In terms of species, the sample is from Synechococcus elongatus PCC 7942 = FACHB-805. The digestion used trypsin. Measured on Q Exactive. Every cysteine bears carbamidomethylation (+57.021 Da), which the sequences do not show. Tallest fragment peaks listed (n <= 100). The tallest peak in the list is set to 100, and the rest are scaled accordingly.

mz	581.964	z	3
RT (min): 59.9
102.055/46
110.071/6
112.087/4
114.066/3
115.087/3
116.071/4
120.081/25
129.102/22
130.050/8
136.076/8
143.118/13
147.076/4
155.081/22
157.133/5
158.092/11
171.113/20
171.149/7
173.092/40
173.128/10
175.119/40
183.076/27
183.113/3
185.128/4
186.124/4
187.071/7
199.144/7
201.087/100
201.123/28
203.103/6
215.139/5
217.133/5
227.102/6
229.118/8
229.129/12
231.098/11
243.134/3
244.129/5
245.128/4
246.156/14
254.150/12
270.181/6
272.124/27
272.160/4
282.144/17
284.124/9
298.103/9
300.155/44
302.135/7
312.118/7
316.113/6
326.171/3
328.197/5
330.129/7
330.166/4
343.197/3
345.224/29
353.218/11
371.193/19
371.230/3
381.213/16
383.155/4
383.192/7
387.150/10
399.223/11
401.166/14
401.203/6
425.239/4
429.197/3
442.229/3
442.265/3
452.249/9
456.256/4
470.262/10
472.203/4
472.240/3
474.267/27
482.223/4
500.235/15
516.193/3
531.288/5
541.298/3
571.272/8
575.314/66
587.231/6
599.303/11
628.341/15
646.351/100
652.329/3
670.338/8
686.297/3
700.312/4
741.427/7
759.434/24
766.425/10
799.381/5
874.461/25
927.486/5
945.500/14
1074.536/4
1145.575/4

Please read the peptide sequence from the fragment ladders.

A precursor at m/z 581.964 with charge 3+ means a neutral mass of 1742.870 Da.

y series from the C-terminal end, starting value H2O + H+ (19.018):
y1 175.119: +156.101 = R
y2 246.156: +71.037 = A
y3 345.224: +99.068 = V
y4 474.267: +129.043 = E
y5 575.314: +101.047 = T
y6 646.351: +71.037 = A
y7 759.434: +113.083 = L/I
y8 874.461: +115.027 = D
y9 945.500: +71.039 = A
y10 1074.536: +129.036 = E
y11 1145.575: +71.039 = A
The last y ion falls 598.30 short of MH+, which corresponds to an unread stretch

b series read N-terminus first; origin at a proton (1.007):
b2 201.087: +200.080 = maybe A + E; order not shown
b3 300.155: +99.068 = V
b4 399.223: +99.068 = V
b5 470.262: +71.039 = A
b6 599.303: +129.041 = E
b7 670.338: +71.035 = A
b8 799.381: +129.043 = E

Putting the steps together: <gap 200.080>VVAEAEADLATEVAR. This is not a full sequence. L = Leu or Ile.

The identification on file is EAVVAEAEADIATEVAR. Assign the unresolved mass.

EA weighs 200.080, for the gap of 200.080.
Calculated mass 1742.869 Da; observed 1742.870 Da.

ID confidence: 0.99
Marked peaks:
mz,ion
102.06,a1
112.09,immonium R-17
143.12,int(AV-28)
157.13,int(IA-28)
158.09,y1-17
171.11,int(AV)
171.15,int(VV-28)
173.09,a2
175.12,y1
183.08,b2-18
185.13,int(IA)
187.07,int(AD)
199.14,int(VV)
201.09,b2
201.12,int(DI-28)
203.10,int(TE-28)
229.12,int(DI)
229.13,y2-17
231.10,int(TE)
246.16,y2
270.18,int(AVV)
272.12,int(AEA)
272.16,a3
282.14,b3-18
284.12,int(ATE-18)
298.10,int(EAD-18)
300.16,b3
302.14,int(ATE)
312.12,int(EAE-18)
316.11,int(EAD)
328.20,y3-17
330.13,int(EAE)
330.17,int(TEV)
345.22,y3
371.19,int(VAEA)
371.23,a4
381.21,b4-18
387.15,int(AEAD)
399.22,b4
401.17,int(AEAE)
401.20,int(DIAT)
429.20,int(EADI)
442.27,a5
452.25,b5-18
456.26,y4-18
470.26,b5
474.27,y4
575.31,y5
599.30,b6
628.34,y6-18
646.35,y6
652.33,b7-18
670.34,b7
741.43,y7-18
759.43,y7
799.38,b8
874.46,y8
927.49,y9-18
945.50,y9
1074.54,y10
1145.58,y11